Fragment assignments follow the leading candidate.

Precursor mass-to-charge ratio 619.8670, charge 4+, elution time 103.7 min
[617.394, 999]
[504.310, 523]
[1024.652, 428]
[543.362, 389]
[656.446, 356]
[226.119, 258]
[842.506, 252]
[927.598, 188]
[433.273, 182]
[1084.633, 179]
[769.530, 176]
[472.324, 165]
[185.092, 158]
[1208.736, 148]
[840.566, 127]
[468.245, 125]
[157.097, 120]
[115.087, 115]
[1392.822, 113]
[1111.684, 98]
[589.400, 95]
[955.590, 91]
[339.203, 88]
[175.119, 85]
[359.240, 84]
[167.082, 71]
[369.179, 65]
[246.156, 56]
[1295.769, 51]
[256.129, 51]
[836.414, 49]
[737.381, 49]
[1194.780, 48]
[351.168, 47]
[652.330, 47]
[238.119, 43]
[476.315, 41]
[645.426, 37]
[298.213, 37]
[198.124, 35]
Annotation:
mz,ion
175.119,y(1)
246.156,y(2)
359.240,y(3)
472.324,y(4)
543.362,y(5)
656.446,y(6)
769.530,y(7)
840.566,y(8)
927.598,y(9)
1024.652,y(10)
1111.684,y(11)
1208.736,y(12)
1295.769,y(13)
1392.822,y(14)
433.273,b(1)
504.310,b(2)
617.394,b(3)
842.506,b(5)
955.590,b(6)
1084.633,b(7)
476.315,a(2)
589.400,a(3)
157.097,int. PS-28
167.082,int. PS-18
185.092,int. PS
198.124,int. PQ-28
226.119,int. PQ
238.119,int. PSA-18
256.129,int. PSA
298.213,int. ALL
339.203,int. LPQ
369.179,int. PSPS
468.245,int. PQLE
652.330,int. PQLEPS
Peptide candidates:
- (tmtpro)-QALPQLEPSPSPSALLALLAR (confidence 99%)
Chemical formula: C106[13C]7H191N27[15N]2O32
Theoretical neutral mass: 2475.4385 Da
Mass error: +0.1 ppm
Intensity explained: 94%
Cleavages seen: 19 of 20
From protein: Calmodulin regulated spectrin-associated protein family, member 3 (Camsap3, A0A8I6AHT4)
Organism: Rattus norvegicus
Order taken from the database: P4-Q5

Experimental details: The sample comes from Rattus norvegicus. Conditions of this sample: material: hippocampus; time: young adult (8 weeks old at start); tmt mix: ethanol gavage and water gavage rats; fraction: 16. The digestion used trypsin. Spectrometer: Q Exactive HF.